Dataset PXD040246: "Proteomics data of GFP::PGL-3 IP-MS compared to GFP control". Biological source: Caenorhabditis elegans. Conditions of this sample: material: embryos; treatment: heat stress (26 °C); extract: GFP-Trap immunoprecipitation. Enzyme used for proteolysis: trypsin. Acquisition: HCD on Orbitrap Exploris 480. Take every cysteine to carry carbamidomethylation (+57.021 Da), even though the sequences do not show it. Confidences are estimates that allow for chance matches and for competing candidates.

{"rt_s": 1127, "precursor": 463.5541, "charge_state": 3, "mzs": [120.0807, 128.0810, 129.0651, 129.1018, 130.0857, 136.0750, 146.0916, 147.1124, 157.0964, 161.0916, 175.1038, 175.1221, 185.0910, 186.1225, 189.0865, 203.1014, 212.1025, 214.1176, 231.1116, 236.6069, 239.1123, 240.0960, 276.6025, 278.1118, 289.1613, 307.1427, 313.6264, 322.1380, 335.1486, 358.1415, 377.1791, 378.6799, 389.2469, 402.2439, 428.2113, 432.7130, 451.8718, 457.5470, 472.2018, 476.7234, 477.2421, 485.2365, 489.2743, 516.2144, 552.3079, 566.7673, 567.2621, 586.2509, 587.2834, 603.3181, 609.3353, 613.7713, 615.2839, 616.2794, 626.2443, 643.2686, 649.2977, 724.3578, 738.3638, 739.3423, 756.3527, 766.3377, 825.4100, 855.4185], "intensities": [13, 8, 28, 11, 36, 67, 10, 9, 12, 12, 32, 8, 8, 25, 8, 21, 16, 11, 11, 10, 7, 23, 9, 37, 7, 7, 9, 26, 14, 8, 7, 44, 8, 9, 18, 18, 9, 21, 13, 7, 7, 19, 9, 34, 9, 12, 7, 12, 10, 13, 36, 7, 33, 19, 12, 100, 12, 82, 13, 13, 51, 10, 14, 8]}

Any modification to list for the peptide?
No modification to report.

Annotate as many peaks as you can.
335.1486: y2, 472.2018: y3, 236.6069: y3++, 586.2509: y4, 643.2686: y5, 322.1380: y5++, 756.3527: y6, 378.6799: y6++, 855.4185: y7, 428.2113: y7++, 485.2365: y8++, 566.7673: y9++, 626.2443: y5-NH3, 313.6264: y5-NH3++, 476.7234: y8-NH3++, 239.1123: b2-H2O, 240.0960: b2-NH3, 516.2144: b4-H2O, 615.2839: b5-H2O, 457.5470: precursor-H2O+++, 186.1225: internal NV-CO, 214.1176: internal NV, 278.1118: internal YN, 377.1791: internal YNV, 136.0750: Y immonium

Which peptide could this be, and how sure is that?
1) QQYNVLGNHCR [almost certain]